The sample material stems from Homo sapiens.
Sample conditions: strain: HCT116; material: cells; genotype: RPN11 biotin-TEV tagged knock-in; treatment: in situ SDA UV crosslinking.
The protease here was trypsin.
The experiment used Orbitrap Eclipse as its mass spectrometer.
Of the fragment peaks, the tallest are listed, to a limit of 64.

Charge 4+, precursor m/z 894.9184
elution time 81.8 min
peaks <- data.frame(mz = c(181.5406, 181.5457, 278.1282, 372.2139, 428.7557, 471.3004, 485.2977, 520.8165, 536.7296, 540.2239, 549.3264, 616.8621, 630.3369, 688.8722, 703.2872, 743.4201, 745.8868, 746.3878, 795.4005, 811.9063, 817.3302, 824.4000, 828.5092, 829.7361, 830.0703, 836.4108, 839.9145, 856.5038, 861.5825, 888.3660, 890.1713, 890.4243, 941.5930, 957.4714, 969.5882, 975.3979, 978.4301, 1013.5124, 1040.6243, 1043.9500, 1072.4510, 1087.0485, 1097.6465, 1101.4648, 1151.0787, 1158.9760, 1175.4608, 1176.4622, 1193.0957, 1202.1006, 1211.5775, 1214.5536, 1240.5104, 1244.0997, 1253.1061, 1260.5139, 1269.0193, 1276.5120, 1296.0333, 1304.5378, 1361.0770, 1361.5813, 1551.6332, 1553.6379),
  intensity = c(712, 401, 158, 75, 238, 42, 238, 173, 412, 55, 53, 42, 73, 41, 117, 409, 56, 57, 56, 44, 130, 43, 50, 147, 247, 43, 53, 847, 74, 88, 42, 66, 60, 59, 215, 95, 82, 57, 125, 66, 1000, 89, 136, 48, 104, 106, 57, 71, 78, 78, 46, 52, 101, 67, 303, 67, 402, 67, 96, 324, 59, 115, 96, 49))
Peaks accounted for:
278.1282: y(2) +CR
540.2239: y(4) +FD
703.2872: y(5) +Y
817.3302: y(6) +N
888.3660: y(7) +A
975.3979: y(8) +S
1072.4510: y(9) +P
536.7296: y(9)^2+
1175.4608: y(10) +C
1276.5120: y(11) +T
1551.6332: y(13) +FQ
978.4301: y(17)^2+
1043.9500: y(18)^2+ +M
1101.4648: y(19)^2+ +D
1158.9760: y(20)^2+ +D
1240.5104: y(21)^2+ +Y
1269.0193: y(22)^2+ +G
1304.5378: y(23)^2+ +A
1361.0770: y(24)^2+ +I
630.3369: b(6)
743.4201: b(7) +L
372.2139: b(7)^2+
856.5038: b(8) +L
428.7557: b(8)^2+
969.5882: b(9) +I
485.2977: b(9)^2+
1040.6243: b(10) +A
520.8165: b(10)^2+
1097.6465: b(11) +G
549.3264: b(11)^2+
745.8868: b(14)^2+ +YDD
839.9145: b(16)^2+ +MG
1013.5124: b(19)^2+ +PHI
1087.0485: b(20)^2+ +F
1151.0787: b(21)^2+ +Q
1253.1061: b(23)^2+ +TC
1260.5139: y(22)-NH3^2+
1296.0333: y(23)-NH3^2+
1193.0957: b(22)-NH3^2+
1244.0997: b(23)-H2O^2+
828.5092: a(8)
941.5930: a(9)
746.3878: b(14)^2+ 13C
1176.4622: y(10) 13C
1361.5813: y(24)^2+ 13C
Sequences that fit:
1) RPYGVGLLIAGYDDMGPHIFQTCPSANYFDCR: 0.99
Elemental formula: C160H234N42O46S3
Explained intensity: 76%
Bond coverage: 22 of 31
Species: Homo sapiens
Measured neutral mass: 3575.644 Da
Order not shown by the fragments: R1-G6, P17-I19, F29-D30, C31-R32